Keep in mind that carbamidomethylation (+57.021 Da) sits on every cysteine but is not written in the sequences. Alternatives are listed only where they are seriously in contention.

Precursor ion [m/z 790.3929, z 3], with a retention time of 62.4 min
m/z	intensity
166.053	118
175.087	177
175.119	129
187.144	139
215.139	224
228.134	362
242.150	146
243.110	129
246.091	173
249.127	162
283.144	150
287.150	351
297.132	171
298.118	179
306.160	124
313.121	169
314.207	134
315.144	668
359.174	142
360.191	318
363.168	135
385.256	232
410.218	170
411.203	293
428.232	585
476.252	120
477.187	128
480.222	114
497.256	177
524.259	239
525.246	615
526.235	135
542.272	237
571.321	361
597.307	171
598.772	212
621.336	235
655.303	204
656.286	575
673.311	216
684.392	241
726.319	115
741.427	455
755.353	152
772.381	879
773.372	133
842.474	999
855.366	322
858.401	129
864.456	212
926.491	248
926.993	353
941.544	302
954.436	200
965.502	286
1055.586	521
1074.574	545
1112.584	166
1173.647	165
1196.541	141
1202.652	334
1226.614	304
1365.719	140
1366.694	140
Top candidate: HTLMNEEVNQVGSFVWTHLK (prob. 0.90)
Mods: none
Chemical formula: C106H161N29O31S
Monoisotopic mass: 2368.1634 Da
Explained intensity: 12%
Cleavages seen: 6 of 19
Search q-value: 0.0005
Protein: Vitellogenin domain-containing protein (PSYICH_LOCUS4632, A0A9P0G871)
Precursor neutral mass: 2368.157 Da
Peak identities:
mz,ion
684.392,y5
1074.574,y9
1173.647,y10
726.319,b6
855.366,b7
954.436,b8
1196.541,b10
598.772,b10(2+)
526.235,b9-17(2+)

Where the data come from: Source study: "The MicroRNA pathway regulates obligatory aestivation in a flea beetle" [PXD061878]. The sample derives from Psylliodes chrysocephalus. Recorded for this sample: material: whole body, adult females (pool of 4). The peptides result from digestion with trypsin. The instrument in this experiment was Q Exactive; ions were fragmented by HCD.